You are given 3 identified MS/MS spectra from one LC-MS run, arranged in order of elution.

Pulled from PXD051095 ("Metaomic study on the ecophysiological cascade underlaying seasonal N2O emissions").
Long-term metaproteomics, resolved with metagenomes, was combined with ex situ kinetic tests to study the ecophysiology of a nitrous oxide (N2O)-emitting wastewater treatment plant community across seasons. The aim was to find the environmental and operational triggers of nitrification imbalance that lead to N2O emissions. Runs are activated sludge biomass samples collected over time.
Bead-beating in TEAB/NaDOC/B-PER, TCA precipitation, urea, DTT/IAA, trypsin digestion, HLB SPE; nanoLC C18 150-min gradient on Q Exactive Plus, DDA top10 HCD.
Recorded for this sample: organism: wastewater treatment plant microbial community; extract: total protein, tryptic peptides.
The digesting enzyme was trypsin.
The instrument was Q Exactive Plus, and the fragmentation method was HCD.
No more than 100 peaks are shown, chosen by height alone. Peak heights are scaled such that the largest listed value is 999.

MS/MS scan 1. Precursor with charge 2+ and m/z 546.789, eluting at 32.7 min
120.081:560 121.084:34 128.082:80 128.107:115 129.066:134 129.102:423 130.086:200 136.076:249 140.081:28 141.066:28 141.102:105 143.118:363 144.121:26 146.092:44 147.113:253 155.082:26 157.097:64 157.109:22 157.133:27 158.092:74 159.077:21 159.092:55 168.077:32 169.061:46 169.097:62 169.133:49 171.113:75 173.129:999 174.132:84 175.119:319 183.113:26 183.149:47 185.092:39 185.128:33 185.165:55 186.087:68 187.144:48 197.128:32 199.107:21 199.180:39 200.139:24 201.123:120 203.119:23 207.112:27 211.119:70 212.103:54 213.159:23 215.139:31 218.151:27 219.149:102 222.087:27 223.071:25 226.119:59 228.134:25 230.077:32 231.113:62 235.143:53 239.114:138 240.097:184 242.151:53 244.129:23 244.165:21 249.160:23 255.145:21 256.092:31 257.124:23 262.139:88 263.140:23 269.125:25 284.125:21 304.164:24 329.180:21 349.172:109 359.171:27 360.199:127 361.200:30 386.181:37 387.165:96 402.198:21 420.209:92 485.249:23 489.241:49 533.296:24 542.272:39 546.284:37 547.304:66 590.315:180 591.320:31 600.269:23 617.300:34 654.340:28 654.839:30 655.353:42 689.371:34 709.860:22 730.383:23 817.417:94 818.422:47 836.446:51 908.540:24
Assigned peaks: 147.113 y1+, 262.139 y2+, 349.172 y3+, 420.209 y4+, 533.296 y5+, 590.315 y6+, 836.446 y8+, 257.124 b2+, 129.102 y1-H2O+, 130.086 y1-NH3+, 244.129 y2-H2O+, 402.198 y4-H2O+, 239.114 b2-H2O+, 240.097 b2-NH3+, 386.181 b3-H2O+, 387.165 b3-NH3+, 485.249 b4-H2O+, 542.272 b5-H2O+, 655.353 b6-H2O+, 242.151 int. GLA, 304.164 int. FVG, 329.180 int. GLAS, 120.081 F immonium, 121.084 F immonium M+1, 263.140 y2+ M+1, 591.320 y6+ M+1
Possible identities:
1) QQFVGLASDK 0.99
Modifications: none; Monoisotopic mass: 1091.5611 Da; Residues the ladder does not order: F3-V4

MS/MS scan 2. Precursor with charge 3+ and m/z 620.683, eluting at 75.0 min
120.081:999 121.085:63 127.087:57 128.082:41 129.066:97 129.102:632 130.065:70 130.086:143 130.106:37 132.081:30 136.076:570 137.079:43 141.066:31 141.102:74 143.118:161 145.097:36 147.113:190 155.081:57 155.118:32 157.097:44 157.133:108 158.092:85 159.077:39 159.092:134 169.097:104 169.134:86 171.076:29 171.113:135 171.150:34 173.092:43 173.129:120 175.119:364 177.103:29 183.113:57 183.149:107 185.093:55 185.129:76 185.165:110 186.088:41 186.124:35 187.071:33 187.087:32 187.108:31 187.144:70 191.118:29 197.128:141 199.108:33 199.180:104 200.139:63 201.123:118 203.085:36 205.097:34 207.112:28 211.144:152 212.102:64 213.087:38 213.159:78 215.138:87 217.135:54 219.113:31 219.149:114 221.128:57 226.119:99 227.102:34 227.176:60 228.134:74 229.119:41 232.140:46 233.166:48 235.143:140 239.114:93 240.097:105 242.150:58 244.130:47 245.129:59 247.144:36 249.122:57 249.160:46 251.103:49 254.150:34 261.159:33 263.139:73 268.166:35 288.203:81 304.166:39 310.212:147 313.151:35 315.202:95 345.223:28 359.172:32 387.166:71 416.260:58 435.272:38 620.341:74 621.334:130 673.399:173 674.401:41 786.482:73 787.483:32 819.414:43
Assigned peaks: 175.119 y1+, 232.140 y2+, 345.223 y3+, 416.260 y4+, 673.399 y7+, 786.482 y8+, 158.092 y1-NH3+, 239.114 b2-H2O+, 240.097 b2-NH3+, 387.166 b3-NH3+, 242.150 int. GLA, 304.166 int. FVG, 120.081 F immonium, 121.085 F immonium M+1, 674.401 y7+ M+1, 787.483 y8+ M+1
Possible identities:
1) QQFVGLASDKLGTVALGR 0.90
Modifications: none; Monoisotopic mass: 1859.0265 Da; Residues the ladder does not order: Q1-K10, G12-V14

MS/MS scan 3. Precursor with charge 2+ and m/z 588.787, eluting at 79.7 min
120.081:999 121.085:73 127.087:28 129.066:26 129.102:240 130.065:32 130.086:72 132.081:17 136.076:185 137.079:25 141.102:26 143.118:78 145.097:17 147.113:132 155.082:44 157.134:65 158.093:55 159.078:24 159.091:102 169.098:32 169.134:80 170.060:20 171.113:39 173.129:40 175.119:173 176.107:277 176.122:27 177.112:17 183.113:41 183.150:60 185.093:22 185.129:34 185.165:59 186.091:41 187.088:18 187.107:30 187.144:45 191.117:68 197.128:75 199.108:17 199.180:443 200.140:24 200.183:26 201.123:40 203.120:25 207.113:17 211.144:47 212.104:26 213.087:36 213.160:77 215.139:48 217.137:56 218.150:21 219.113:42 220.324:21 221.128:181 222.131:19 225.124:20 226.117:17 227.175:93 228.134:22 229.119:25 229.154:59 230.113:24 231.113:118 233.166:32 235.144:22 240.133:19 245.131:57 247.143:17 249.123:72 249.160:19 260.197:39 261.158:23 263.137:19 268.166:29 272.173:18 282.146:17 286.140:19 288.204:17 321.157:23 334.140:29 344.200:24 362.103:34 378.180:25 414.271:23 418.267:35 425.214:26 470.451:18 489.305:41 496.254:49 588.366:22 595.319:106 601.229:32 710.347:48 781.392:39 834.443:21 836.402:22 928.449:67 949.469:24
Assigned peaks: 175.119 y1+, 425.214 y3+, 496.254 y4+, 595.319 y5+, 710.347 y6+, 781.392 y7+, 928.449 y8+, 249.123 b2+, 158.093 y1-NH3+, 321.157 y2-NH3+, 231.113 b2-H2O+, 378.180 b3-H2O+, 221.128 a2+, 286.140 int. ADV, 334.140 int. FAD, 120.081 F immonium, 136.076 Y immonium, 121.085 F immonium M+1, 137.079 Y immonium M+1, 176.122 y1+ M+1, 222.131 a2+ M+1
Possible identities:
1) FTFADVASYR 0.99
Modifications: none; Monoisotopic mass: 1175.5611 Da; Residues the ladder does not order: F1-T2, S8-Y9